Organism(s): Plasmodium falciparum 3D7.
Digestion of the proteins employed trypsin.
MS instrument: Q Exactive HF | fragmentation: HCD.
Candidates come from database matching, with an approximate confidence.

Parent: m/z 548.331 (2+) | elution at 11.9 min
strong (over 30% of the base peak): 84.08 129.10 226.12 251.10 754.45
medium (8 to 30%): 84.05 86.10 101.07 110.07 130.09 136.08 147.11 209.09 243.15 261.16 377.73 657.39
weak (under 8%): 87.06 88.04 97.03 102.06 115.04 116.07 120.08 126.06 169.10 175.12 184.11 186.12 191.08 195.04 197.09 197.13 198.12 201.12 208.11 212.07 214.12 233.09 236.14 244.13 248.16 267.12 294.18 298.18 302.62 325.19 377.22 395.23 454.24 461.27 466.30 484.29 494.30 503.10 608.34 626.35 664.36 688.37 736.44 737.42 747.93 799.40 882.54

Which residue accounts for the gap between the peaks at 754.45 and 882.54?
The spacing comes out at 128.09. That corresponds to lysine (K), residue mass 128.09.

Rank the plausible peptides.
#1 VNKPPVTVNK, confident

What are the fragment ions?
147.11 y1 | 261.16 y2 | 461.27 y4 | 657.39 y6 | 754.45 y7 | 377.73 y7++ | 882.54 y8 | 214.12 b2 | 736.44 b7 | 129.10 y1-H2O | 130.09 y1-NH3 | 243.15 y2-H2O | 244.13 y2-NH3 | 737.42 y7-NH3 | 197.09 b2-NH3 | 325.19 b3-NH3 | 186.12 a2 | 294.18 int. PPV | 298.18 int. PVT | 395.23 int. PPVT | 494.30 int. PPVTV | 608.34 int. PPVTVN | 84.08 imm. K-NH3 | 87.06 imm. N

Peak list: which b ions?
b2 and b7.